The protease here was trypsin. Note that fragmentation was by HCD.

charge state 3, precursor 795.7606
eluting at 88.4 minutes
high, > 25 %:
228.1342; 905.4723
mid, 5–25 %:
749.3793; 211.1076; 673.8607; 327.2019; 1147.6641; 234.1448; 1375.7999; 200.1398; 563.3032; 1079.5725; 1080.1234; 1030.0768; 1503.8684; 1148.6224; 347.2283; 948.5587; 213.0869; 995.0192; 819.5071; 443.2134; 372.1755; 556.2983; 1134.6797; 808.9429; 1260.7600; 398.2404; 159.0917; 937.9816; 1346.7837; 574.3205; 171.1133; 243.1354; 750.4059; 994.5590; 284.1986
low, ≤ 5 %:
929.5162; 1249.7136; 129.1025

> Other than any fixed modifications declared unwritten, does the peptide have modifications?
Yes, namely a diglycine remnant of ubiquitin on K12.

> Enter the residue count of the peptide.
20 residues in total.

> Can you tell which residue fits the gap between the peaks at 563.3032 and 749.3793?
The residue matching the gap of 186.0761 is tryptophan (W), residue mass 186.0793.

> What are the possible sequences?
VQVALEELQDLK(gg)GVWSELSK (prob. 99%)

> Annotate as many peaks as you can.
y1-H2O = 129.1025, imm(W) = 159.0917, int(VA) = 171.1133, a2 = 200.1398, b2-NH3 = 211.1076, b2 = 228.1342, y2 = 234.1448, int(LE) = 243.1354, int(VAL) = 284.1986, b3 = 327.2019, y3 = 347.2283, int(LEE) = 372.1755, b4 = 398.2404, int(ALEE) = 443.2134, y5 = 563.3032, y6 = 749.3793, y13 2+ = 808.9429, y8 = 905.4723, y15 2+ = 937.9816, y18 2+ = 1079.5725

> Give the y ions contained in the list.
y2, y3, y5, y6, y8, y13, y15 and y18.

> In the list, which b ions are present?
b2, b3 and b4.

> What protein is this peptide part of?
Cytoplasmic dynein 1 heavy chain 1 (DYNC1H1, Q14204), residues 1319 to 1338.

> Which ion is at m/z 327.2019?
The peak at m/z 327.2019 is b3: the first 3 residues (VQV), charge 1+.